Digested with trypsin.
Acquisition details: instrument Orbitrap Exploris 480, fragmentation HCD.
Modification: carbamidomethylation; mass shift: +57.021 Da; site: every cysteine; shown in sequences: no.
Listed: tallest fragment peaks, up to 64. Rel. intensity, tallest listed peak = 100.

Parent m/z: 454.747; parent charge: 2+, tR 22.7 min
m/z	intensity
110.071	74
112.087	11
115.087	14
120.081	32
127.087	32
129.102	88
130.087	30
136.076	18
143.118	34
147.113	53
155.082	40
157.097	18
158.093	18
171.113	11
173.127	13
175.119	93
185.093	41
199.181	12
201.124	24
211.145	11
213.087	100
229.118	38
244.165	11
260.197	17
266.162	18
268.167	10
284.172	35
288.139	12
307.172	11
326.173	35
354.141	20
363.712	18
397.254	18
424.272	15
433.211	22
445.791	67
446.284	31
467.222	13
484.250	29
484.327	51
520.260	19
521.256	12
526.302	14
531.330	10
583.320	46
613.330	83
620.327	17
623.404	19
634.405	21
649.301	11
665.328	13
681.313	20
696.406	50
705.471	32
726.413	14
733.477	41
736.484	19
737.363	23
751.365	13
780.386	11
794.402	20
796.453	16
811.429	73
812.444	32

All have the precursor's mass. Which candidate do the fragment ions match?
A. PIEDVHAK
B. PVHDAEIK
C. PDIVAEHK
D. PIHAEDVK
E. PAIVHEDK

C, which is PDIVAEHK.

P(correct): 99%
Annotated peaks:
110.071	imm H
129.102	y1-H2O
130.087	y1-NH3
147.113	y1
185.093	a2
213.087	b2
266.162	y2-H2O
284.172	y2
326.173	b3
467.222	y4-NH3
484.250	y4
583.320	y5
696.406	y6
794.402	y7-NH3
811.429	y7